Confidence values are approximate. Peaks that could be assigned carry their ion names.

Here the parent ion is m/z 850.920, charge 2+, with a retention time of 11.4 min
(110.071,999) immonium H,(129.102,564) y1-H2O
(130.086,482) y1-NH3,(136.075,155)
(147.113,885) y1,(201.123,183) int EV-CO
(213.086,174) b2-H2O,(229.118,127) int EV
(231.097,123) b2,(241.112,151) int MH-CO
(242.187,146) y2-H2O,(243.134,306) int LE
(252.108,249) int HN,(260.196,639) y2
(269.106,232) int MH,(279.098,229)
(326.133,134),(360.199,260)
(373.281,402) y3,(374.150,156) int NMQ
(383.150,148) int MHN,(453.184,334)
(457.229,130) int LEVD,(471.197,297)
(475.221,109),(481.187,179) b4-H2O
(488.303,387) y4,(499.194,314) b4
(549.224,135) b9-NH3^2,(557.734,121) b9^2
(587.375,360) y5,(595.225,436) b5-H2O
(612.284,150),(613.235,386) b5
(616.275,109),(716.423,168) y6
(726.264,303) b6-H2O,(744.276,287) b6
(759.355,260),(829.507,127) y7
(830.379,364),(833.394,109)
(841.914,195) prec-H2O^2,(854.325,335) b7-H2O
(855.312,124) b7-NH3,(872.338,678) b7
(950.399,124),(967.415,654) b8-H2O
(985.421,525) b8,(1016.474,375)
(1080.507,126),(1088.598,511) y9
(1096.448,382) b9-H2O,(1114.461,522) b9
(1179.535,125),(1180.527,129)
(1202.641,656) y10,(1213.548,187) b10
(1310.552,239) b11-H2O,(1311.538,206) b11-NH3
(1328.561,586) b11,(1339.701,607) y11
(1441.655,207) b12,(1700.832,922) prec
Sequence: ETMHNMQLEVDLLK, very high
Modifications: none
Calculated monoisotopic mass: 1699.8273 Da
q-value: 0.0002
Precursor neutral mass: 1699.825 Da
Order taken from the database: E1-T2

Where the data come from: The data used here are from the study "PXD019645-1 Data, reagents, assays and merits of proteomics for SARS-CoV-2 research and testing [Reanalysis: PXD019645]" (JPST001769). The proteins were cleaved with trypsin. Instrument: Orbitrap Fusion Lumos.